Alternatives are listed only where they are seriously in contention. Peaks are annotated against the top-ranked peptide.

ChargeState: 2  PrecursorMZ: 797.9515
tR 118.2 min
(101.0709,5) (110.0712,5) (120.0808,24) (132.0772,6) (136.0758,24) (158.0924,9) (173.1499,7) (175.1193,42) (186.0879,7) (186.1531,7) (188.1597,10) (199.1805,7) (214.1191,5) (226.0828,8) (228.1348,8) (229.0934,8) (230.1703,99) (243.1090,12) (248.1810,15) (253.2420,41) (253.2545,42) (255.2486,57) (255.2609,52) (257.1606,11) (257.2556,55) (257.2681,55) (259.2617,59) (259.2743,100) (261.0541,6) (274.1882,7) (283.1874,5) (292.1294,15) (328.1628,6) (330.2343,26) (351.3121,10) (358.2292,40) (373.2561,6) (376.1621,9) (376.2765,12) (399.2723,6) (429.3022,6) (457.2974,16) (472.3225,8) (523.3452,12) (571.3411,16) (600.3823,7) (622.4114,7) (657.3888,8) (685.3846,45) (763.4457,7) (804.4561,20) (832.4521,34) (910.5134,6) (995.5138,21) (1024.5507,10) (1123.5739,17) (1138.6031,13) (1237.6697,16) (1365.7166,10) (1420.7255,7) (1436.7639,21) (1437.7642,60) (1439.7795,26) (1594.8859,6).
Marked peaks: 101.07 imm. Q; 120.08 imm. F; 136.08 imm. Y; 158.09 y1-17; 175.12 y1; 230.17 tag ion; 257.16 y2-17; 274.19 y2; 328.16 internal VNN; 330.23 a1; 358.23 b1; 373.26 y3; 376.16 internal NNF; 429.30 a2; 457.30 b2; 472.32 y4; 571.34 b3; 600.38 y5; 657.39 a4; 685.38 b4; 763.45 y6; 804.46 a5; 832.45 b5; 910.51 y7; 995.51 b6; 1024.55 y8; 1123.57 b7; 1138.60 y9; 1237.67 y10; 1594.89 precursor
Proposed sequence: [+229.1629]-QVNNFYQVVVR, 0.99
Precursor mass error: +3.4 ppm | Explained intensity: 42% | Bonds covered: 10 of 10 | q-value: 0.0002 | From protein: Vitellogenic carboxypeptidase-like protein (MGAL_10B061848, A0A8B6DLG6) | Measured neutral mass: 1593.888 Da | Order not fixed by the main ion series: none

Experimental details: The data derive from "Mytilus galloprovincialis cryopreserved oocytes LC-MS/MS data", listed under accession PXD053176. This one is from Mytilus galloprovincialis. Experimental condition: material: oocytes; multiplexed conditions: seawater control, DMSO 1.5 M, ethylene glycol 1.5 M, each cryoprotectant with flash freezing or monitored slow freezing; fraction: 6. Cleavage enzyme: trypsin. MS instrument: LTQ Orbitrap Elite.